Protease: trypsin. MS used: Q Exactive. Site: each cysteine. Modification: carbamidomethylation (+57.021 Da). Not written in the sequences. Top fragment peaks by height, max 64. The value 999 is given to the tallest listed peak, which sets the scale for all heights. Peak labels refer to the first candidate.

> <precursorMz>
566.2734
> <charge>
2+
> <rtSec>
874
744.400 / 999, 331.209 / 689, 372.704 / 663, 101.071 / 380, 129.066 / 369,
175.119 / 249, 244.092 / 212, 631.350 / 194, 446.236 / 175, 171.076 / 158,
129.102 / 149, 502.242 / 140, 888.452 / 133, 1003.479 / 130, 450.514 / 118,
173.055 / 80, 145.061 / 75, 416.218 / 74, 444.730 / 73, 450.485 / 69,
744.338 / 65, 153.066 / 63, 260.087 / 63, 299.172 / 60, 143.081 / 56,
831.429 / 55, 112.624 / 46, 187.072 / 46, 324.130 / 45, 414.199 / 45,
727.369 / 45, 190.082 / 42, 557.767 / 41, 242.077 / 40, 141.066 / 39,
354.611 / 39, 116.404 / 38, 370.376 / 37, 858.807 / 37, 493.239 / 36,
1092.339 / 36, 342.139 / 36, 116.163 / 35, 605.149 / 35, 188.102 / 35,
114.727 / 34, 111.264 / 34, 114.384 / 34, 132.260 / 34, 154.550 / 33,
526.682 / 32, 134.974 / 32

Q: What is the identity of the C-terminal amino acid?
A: Arginine [R].

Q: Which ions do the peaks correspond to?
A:
* 175.119 = y_1
* 331.209 = y_3
* 446.236 = y_4
* 631.350 = y_6
* 744.400 = y_7
* 372.704 = y_7(2+)
* 831.429 = y_8
* 416.218 = y_8(2+)
* 888.452 = y_9
* 444.730 = y_9(2+)
* 1003.479 = y_10
* 502.242 = y_10(2+)
* 129.066 = b_2
* 244.092 = b_3
* 727.369 = y_7-17
* 493.239 = y_10-18(2+)
* 101.071 = a_2
* 143.081 = int. P[+15.9949]G-28
* 145.061 = int. GS
* 171.076 = int. P[+15.9949]G
* 173.055 = int. DG
* 187.072 = int. AD
* 242.077 = int. DGS-18
* 260.087 = int. DGS
* 299.172 = int. P[+15.9949]GK
* 414.199 = int. P[+15.9949]GKD

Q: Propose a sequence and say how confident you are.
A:
1) GADGSP[+15.9949]GKDGVR - 0.90

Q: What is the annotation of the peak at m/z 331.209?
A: The signal at m/z 331.209 corresponds to y_3, namely the last 3 residues (GVR), charge 1+.

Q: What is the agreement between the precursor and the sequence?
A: The theoretical value, m/z 566.2731, yields a relative error of +0.6 ppm.

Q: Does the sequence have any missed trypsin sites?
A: After K8; 1 in total.

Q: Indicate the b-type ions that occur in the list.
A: b2 and b3.